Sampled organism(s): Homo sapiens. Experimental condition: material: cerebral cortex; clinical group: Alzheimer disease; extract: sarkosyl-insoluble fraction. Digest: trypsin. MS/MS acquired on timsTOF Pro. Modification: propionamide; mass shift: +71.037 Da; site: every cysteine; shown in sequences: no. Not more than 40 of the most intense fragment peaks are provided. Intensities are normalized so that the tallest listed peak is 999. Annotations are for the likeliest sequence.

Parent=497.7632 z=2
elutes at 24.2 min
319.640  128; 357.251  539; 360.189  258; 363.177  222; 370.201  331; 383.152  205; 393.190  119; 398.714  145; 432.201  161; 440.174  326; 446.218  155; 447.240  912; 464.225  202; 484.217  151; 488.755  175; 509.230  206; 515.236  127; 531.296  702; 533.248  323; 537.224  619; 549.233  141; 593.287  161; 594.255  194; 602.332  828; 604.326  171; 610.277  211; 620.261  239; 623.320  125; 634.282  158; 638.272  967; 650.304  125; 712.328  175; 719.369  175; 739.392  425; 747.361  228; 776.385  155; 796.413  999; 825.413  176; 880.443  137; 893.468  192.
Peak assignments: y7 at 796.413 | b6 at 638.272 | y8++ at 447.240 | y5 at 602.332 | y4 at 531.296 | internal-PGHAC at 537.224 | y3 at 357.251 | y6 at 739.392 | y6++ at 370.201 | internal-GHAC at 440.174 | b6-H2O at 620.261 | internal-PGHA at 363.177 | a6 at 610.277 | internal-HAC at 383.152 | b5 at 464.225 | y8 at 893.468 | precursor-H2O++ at 488.755 | internal-PGHACP at 634.282 | b5-H2O at 446.218 | y7++ at 398.714 | b6++ at 319.640 | b4 at 393.190
Top hit: TPGHACPIK
Reliability: 99%
Modifications: only the fixed ones; Matched intensity: 73%; Backbone bonds with an ion: 6 of 8; Taxon: Homo sapiens; Order not shown by the fragments: P7-K9